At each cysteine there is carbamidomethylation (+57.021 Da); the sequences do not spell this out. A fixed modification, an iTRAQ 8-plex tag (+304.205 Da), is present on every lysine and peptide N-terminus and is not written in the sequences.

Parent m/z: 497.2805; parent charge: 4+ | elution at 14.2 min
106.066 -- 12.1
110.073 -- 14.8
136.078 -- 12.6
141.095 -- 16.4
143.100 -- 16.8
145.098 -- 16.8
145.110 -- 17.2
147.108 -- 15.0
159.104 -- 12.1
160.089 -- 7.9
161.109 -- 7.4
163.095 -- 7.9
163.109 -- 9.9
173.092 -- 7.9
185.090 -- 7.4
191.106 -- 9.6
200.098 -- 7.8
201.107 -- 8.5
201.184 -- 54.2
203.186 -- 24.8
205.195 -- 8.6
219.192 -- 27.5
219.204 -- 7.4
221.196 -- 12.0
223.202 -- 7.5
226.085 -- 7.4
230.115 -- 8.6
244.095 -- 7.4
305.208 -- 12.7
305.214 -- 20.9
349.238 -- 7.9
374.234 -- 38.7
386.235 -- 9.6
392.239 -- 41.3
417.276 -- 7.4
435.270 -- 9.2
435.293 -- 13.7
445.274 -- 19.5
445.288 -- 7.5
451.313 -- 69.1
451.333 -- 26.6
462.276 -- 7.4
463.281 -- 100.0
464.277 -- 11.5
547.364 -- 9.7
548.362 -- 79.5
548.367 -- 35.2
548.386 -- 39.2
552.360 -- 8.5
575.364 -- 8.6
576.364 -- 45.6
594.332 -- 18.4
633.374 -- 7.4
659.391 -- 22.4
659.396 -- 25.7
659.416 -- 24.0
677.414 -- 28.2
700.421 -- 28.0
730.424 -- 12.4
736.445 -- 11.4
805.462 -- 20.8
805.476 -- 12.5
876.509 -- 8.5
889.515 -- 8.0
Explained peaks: 305.214 whole tag; 392.239 b_1; 435.293 a_2; 445.274 b_2-H2O; 451.313 y_1; 463.281 b_2; 548.367 y_2; 576.364 b_3; 659.396 b_4-H2O; 677.414 b_4; 736.445 y_4; 805.476 b_6; 876.509 b_7
Peptide: SAITAGASSSLSTPK (very high, 99%)
Share of listed intensity explained: 35% | Backbone bonds with an ion: 9 of 14 | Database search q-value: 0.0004 | Organism: Arachis hypogaea

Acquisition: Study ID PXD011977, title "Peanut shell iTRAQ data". The sample material stems from Arachis hypogaea. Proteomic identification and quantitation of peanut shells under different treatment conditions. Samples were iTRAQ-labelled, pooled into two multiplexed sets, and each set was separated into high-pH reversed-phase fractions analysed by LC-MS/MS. Sample conditions: run type: fraction series; material: shell; extract: high-pH reversed-phase peptide fraction; itraq channels: mixed treatment conditions. Proteins were cut into peptides with trypsin. MS used: TripleTOF 5600.